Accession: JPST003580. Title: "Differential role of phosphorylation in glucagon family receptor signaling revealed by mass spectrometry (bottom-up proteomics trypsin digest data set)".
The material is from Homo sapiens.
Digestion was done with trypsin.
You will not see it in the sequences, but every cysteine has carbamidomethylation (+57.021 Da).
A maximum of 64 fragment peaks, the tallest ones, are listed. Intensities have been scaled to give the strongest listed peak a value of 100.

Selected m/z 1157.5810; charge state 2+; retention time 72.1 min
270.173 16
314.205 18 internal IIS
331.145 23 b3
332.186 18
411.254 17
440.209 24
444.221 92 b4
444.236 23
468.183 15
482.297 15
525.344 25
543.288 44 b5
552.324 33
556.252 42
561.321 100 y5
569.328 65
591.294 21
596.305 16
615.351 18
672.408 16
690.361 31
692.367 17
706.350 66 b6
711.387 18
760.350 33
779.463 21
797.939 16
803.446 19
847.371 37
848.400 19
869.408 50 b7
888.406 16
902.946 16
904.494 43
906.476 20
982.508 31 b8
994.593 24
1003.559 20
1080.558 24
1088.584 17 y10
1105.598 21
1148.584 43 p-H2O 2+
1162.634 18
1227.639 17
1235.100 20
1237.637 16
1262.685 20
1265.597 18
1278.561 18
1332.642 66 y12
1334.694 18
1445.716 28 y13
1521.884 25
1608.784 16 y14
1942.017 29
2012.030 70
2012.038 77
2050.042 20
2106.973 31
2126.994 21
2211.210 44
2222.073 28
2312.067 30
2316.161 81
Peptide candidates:
#1 ACVIVYYIEDDGEIISDVLK [90%]
Molecular formula: C104H164N22O35S; Backbone bonds with an ion: 8 of 19; Source protein: CD109 antigen (CD109, Q6YHK3); Position in protein: 529-548; Measured neutral mass: 2313.147 Da; Order taken from the database: A1-V3, E9-D10, D11-I15, S16-K20